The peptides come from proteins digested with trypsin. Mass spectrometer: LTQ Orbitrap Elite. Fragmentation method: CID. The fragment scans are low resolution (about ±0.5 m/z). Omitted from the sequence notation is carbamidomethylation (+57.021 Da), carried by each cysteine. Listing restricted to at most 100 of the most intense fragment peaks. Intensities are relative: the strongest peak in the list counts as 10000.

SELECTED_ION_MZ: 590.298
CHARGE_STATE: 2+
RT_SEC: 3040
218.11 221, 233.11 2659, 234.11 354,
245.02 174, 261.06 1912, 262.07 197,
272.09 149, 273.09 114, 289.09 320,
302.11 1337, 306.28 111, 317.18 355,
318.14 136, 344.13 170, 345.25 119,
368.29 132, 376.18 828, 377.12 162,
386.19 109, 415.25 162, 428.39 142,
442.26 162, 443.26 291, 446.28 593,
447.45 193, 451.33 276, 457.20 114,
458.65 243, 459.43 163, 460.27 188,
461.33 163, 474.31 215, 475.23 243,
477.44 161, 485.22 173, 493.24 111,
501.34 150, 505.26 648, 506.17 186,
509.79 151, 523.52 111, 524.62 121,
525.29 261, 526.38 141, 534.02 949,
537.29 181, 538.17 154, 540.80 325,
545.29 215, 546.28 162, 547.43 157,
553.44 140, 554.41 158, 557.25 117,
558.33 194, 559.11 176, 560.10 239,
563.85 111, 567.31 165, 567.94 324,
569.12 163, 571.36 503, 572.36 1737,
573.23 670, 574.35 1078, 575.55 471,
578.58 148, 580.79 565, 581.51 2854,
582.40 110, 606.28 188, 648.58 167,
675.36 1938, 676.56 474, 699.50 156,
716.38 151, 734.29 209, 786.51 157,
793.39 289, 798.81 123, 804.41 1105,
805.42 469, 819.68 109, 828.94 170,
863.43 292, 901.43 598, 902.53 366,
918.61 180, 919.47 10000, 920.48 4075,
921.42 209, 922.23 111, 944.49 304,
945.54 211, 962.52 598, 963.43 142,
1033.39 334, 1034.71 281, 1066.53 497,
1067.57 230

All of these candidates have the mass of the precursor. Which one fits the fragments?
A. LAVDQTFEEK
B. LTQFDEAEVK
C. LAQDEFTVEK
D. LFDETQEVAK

Option D, LFDETQEVAK.

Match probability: 0.99
Marked peaks: 218.11 y2; 233.11 a2; 261.06 b2; 317.18 y3; 376.18 b3; 377.12 b3 isotope; 446.28 y4; 447.45 y4 isotope; 505.26 b4; 506.17 b4 isotope; 534.02 y9++; 574.35 y5; 581.51 precursor-H2O++; 675.36 y6; 676.56 y6 isotope; 734.29 b6; 804.41 y7; 805.42 y7 isotope; 863.43 b7; 901.43 y8-H2O; 902.53 y8-H2O isotope; 919.47 y8; 920.48 y8 isotope; 944.49 b8-H2O; 962.52 b8; 963.43 b8 isotope; 1033.39 b9; 1066.53 y9; 1067.57 y9 isotope